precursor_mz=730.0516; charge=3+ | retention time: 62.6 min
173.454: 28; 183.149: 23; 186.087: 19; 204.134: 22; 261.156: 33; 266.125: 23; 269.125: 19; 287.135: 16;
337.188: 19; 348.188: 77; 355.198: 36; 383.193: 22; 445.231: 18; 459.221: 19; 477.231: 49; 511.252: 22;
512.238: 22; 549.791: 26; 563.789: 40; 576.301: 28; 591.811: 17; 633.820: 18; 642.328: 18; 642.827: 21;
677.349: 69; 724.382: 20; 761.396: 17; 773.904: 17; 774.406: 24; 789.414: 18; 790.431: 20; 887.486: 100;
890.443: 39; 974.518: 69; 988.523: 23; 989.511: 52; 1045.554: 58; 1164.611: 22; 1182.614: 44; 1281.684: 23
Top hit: QGTLEIHQVHASPITVESGGK
How sure: 99%
Molecular formula: C94H154N28O32
Share of listed intensity explained: 87%
Bond coverage: 15 of 20
Protein: Peptidase S8/S53 domain-containing protein (HMPREF0397_0469, D5RB84)
Order taken from the database: Q1-G2, L4-I6, H7-Q8, G20-K21
Fragment matches:
186.09	b2
204.13	y2
261.16	y3
266.13	int(HQ)
269.13	b3-H2O
287.14	b3
348.19	y4
383.19	b4-NH3
445.23	b8-H2O^2
459.22	y5-H2O
477.23	y5
511.25	b5-H2O
512.24	b5-NH3
563.79	b10-NH3^2
576.30	y6
591.81	y12^2
642.33	b12-H2O^2
642.83	b12-NH3^2
677.35	y7
724.38	parent-NH3^3
761.40	b7-H2O
773.90	y15^2
774.41	y15^2 M+1
790.43	y8
887.49	y9
890.44	b8-NH3
974.52	y10
988.52	b9-H2O
989.51	b9-NH3
1045.55	y11
1164.61	y12-H2O
1182.61	y12
1281.68	y13

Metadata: Biological source: Fusobacterium nucleatum subsp. nucleatum ATCC 23726. The sample: strain: ATCC 23726; material: cells; genome: NZ_CP028109.1. The digest was prepared with trypsin. The measurements used Orbitrap Fusion as the mass spectrometer and HCD for fragmentation.